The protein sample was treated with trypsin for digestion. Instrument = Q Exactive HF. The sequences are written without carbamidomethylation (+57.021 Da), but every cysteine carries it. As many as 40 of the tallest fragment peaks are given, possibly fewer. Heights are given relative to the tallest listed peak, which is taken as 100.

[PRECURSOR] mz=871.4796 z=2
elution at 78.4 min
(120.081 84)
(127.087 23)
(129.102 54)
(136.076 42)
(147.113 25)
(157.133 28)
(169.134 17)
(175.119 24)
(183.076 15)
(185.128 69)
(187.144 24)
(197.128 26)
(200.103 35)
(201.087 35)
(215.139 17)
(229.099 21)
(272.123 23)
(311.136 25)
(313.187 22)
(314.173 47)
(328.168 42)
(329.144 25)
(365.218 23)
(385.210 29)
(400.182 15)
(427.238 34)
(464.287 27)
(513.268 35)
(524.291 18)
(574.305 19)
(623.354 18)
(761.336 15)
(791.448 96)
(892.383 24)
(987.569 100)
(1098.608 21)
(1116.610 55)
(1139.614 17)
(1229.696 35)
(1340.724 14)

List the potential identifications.
- LAEAQIEPVPMVVFAK (prob. 0.99)

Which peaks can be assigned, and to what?
987.569 = y9, 791.448 = y7, 120.081 = imm. F, 185.128 = b2, 1116.610 = y10, 129.102 = y1-H2O, 314.173 = b3, 328.168 = int VPM, 1229.696 = y11, 200.103 = int AQ, 513.268 = b5, 201.087 = int AE, 427.238 = int VPMV, 385.210 = b4, 157.133 = a2, 464.287 = y4, 197.128 = int PV, 329.144 = int EAQ, 147.113 = y1, 311.136 = int EAQ-H2O, 365.218 = y3, 272.123 = int AEA, 313.187 = int AQI, 229.099 = int PM, 1098.608 = y10-H2O, 574.305 = int PMVVF, 623.354 = int PVPMVV, 524.291 = int PVPMV, 169.134 = int PV-CO, 400.182 = int AEAQ, 183.076 = int AE-H2O, 1340.724 = y12-NH3

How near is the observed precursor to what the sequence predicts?
Theoretical m/z 871.4815; mass error -2.2 ppm.

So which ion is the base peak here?
The signal at m/z 987.569 is annotated y9: the last 9 residues (PVPMVVFAK), charge 1+.